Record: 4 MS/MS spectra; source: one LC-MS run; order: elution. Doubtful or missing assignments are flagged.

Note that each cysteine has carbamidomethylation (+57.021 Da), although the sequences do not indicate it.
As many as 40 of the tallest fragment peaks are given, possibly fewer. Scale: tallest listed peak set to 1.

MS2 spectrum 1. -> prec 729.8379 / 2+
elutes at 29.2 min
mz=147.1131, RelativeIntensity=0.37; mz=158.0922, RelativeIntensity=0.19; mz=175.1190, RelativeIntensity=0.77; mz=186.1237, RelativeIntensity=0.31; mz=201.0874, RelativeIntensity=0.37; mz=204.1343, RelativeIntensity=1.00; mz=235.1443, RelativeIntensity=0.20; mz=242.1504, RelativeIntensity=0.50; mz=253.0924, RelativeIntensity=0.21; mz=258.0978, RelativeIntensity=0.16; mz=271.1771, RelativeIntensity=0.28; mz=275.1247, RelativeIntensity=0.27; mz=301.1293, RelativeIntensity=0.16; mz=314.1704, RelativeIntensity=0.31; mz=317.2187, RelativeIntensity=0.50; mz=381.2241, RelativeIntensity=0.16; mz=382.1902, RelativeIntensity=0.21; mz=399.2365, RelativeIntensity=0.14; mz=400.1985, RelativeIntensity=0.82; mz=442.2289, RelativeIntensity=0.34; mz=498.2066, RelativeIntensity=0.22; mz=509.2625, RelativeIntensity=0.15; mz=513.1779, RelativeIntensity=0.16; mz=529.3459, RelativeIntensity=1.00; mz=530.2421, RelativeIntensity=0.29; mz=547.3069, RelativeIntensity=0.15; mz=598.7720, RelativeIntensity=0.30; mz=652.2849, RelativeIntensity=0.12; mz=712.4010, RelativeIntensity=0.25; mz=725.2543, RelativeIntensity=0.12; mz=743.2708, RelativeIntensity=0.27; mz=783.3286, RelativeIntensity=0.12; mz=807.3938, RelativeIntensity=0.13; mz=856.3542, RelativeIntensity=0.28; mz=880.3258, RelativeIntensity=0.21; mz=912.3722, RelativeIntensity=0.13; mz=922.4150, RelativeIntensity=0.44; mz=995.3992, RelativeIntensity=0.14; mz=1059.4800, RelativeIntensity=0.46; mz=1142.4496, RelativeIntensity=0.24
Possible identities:
1. VYHHDMETELGK [75%]
2. other [25%]
Interpreted peaks: 147.1131 is y(1) | 186.1237 is y(2)-H2O | 204.1343 is y(2) | 235.1443 is a(2) | 253.0924 is internal HD | 275.1247 is internal HH | 301.1293 is internal YH | 317.2187 is y(3) | 382.1902 is b(3)-H2O | 400.1985 is b(3) | 498.2066 is b(8)-H2O 2+ | 513.1779 is internal HDME | 530.2421 is y(9) 2+ | 547.3069 is y(5) | 598.7720 is y(10) 2+ | 652.2849 is b(5) | 783.3286 is b(6) | 807.3938 is y(7) | 912.3722 is b(7) | 922.4150 is y(8) | 995.3992 is b(8)-H2O | 1059.4800 is y(9) | 1142.4496 is b(9)

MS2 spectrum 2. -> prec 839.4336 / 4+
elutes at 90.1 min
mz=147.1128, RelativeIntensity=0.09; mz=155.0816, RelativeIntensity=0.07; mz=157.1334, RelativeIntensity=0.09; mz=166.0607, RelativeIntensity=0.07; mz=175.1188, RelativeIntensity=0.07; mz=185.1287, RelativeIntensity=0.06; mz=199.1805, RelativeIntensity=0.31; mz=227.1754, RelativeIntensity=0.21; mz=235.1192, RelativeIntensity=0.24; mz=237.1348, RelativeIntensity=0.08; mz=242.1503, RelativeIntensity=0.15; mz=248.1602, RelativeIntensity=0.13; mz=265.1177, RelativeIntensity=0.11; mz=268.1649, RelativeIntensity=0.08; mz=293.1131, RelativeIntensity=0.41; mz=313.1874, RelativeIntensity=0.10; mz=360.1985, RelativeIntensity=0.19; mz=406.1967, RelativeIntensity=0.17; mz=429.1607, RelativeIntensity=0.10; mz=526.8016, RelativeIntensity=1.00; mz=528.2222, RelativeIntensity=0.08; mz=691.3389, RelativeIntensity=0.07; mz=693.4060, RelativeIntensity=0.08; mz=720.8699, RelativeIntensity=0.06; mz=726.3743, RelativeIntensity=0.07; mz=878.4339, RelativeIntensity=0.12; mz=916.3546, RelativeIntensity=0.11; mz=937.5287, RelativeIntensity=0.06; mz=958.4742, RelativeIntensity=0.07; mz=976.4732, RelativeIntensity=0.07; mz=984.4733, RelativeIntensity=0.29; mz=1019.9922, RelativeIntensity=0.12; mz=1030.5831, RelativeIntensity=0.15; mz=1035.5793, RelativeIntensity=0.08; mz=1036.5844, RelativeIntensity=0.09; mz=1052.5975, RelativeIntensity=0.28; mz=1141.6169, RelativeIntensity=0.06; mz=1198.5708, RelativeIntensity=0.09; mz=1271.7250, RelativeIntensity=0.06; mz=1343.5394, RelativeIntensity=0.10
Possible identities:
1. LIFPHVELDLHSYDLGIENRDATNDQVTK with an M+2 precursor [60%]
2. other [40%]
Interpreted peaks: 147.1128 is y(1) | 199.1805 is a(2) | 227.1754 is b(2) | 248.1602 is y(2) | 976.4732 is y(17) 2+ | 1019.9922 is y(18) 2+

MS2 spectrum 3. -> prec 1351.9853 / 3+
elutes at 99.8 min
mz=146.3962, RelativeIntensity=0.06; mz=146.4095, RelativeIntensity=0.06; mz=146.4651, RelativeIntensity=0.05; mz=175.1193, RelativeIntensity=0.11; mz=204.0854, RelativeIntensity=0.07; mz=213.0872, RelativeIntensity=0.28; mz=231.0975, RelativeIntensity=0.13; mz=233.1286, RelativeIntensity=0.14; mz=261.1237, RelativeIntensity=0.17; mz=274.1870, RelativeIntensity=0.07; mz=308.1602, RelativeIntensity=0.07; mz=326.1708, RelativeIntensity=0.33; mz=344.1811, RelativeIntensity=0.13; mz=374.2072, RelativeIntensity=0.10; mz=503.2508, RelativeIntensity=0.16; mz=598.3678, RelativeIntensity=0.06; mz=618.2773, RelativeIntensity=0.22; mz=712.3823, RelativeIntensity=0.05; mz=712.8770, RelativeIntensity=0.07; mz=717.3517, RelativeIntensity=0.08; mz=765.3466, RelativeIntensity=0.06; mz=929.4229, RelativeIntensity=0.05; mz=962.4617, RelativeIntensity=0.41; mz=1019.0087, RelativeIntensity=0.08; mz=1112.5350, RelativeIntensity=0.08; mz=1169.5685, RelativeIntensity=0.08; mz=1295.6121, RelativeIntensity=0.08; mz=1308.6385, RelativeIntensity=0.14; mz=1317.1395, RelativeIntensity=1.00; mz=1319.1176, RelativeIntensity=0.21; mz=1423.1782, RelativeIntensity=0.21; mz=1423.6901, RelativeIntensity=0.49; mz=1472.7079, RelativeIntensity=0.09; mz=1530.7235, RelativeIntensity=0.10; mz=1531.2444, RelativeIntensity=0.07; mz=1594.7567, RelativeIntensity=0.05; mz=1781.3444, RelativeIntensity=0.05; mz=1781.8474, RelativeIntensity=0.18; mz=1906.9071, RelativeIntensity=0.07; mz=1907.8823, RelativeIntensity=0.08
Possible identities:
1. ETIFPYLEDVPDPQANWIPCQDSNRFGYTPVQVR with an M+2 precursor [90%]
Matched intensity: 79%
Order not shown by the fragments: E1-T2, P5-L7, E8-D9, P11-D12, P13-W17, P19-D22, S23-T29, P30-Q32
Interpreted peaks: 175.1193 is y(1) | 213.0872 is b(2)-H2O | 231.0975 is b(2) | 233.1286 is internal PY-CO | 261.1237 is internal PY | 274.1870 is y(2) | 326.1708 is b(3)-H2O | 344.1811 is b(3) | 374.2072 is internal PYL | 503.2508 is internal PYLE | 598.3678 is y(5) | 618.2773 is internal PYLED | 712.3823 is y(12) 2+ | 962.4617 is y(16) 2+ | 1019.0087 is y(17) 2+ | 1308.6385 is y(22)-NH3 2+ | 1317.1395 is y(22) 2+ | 1423.1782 is y(24) 2+ | 1423.6901 is y(24) 2+ isotope | 1472.7079 is y(25) 2+ | 1594.7567 is y(27) 2+ | 1781.3444 is y(30) 2+ | 1781.8474 is y(30) 2+ isotope | 1906.9071 is y(16)-NH3

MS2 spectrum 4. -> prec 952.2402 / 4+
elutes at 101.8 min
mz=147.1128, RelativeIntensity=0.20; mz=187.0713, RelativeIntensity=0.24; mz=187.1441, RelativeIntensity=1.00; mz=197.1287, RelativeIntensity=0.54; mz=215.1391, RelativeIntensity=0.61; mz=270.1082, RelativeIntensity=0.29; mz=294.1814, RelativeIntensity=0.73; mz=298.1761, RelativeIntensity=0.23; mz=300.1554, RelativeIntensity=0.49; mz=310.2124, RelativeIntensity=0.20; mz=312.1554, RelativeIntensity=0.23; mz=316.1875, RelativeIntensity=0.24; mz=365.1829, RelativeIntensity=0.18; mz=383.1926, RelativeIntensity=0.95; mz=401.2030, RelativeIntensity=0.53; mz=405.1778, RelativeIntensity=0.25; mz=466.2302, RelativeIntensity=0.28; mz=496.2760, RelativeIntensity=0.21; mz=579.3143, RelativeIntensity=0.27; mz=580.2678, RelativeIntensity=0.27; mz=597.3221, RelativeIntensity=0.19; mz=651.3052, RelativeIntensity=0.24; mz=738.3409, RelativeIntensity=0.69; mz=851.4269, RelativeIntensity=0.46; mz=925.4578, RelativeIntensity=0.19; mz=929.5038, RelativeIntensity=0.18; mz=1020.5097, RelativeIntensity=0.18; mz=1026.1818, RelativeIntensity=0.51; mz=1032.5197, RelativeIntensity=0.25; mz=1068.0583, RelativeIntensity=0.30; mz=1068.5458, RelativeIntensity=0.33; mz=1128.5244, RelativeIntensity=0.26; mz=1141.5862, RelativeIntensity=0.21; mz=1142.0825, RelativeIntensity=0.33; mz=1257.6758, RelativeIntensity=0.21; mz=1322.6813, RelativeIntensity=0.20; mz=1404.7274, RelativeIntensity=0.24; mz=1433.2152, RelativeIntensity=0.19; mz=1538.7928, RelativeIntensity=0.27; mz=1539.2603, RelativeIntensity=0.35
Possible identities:
1. ADLTITLPDGYSFKFPNRLNLEAVNYLSANGDFK with an M+2 precursor [85%]
2. other [15%]
Matched intensity: 72%
Order not shown by the fragments: A1-D2, I5-L7, P8-Y11, S12-K14, F15-V24, N25-Y26, G31-D32
Interpreted peaks: 147.1128 is y(1) | 187.0713 is b(2) | 187.1441 is internal LT-CO | 197.1287 is internal LT-H2O | 215.1391 is internal LT | 270.1082 is internal PDG | 294.1814 is y(2) | 298.1761 is internal TIT-H2O | 300.1554 is b(3) | 316.1875 is internal TIT | 383.1926 is b(4)-H2O | 401.2030 is b(4) | 466.2302 is y(4) | 496.2760 is b(5)-H2O | 580.2678 is y(5) | 597.3221 is b(6)-H2O | 651.3052 is y(6) | 738.3409 is y(7) | 851.4269 is y(8) | 1026.1818 is y(27) 3+ | 1128.5244 is y(10) | 1141.5862 is y(20) 2+ | 1142.0825 is y(20) 2+ isotope | 1322.6813 is y(23) 2+

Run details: The sample is from Equus caballus. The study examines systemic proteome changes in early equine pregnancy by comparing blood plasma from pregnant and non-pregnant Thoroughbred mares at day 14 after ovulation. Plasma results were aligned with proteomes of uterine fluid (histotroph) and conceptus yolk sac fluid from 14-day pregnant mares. Proteins were digested with trypsin. Dissociation method: HCD.